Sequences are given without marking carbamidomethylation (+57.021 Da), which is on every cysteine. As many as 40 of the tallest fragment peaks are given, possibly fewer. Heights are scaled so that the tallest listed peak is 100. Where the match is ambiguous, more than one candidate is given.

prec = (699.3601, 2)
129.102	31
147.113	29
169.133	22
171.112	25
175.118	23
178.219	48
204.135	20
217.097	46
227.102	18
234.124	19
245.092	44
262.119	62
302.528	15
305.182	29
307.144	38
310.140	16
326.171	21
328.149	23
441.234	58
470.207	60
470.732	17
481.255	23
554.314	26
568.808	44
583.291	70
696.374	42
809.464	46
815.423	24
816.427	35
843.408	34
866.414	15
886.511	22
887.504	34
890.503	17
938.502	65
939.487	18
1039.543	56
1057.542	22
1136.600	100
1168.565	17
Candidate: FNPTELIIYCK, probability 0.99
Chemical formula: C65H100N14O18S
Protein: Myotubularin-related protein 10 (MTMR10, Q9NXD2)
Residues: 129-139
Taxon: Homo sapiens
Identified fragments:
| m/z | ion |
|---|---|
| 147.11 | y1 |
| 307.14 | y2 |
| 470.21 | y3 |
| 583.29 | y4 |
| 696.37 | y5 |
| 809.46 | y6 |
| 938.50 | y7 |
| 1039.54 | y8 |
| 1136.60 | y9 |
| 568.81 | y9++ |
| 262.12 | b2 |
| 815.42 | b7 |
| 129.10 | y1-H2O |
| 245.09 | b2-NH3 |
| 234.12 | a2 |
| 310.14 | int. PTE-H2O |
| 328.15 | int. PTE |
| 441.23 | int. PTEL |
| 554.31 | int. PTELI |

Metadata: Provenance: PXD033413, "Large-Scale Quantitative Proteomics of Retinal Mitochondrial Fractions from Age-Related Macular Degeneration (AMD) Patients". The specimen is from Homo sapiens. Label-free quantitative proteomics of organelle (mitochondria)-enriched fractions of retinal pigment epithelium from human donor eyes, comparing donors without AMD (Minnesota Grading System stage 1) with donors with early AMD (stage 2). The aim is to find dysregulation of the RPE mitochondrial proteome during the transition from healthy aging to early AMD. Sample conditions: material: retinal pigment epithelium, organelle-enriched fraction; clinical group: no AMD (Minnesota Grading System stage 1). Proteins were subjected to digestion with trypsin. MS used: Orbitrap Fusion Lumos.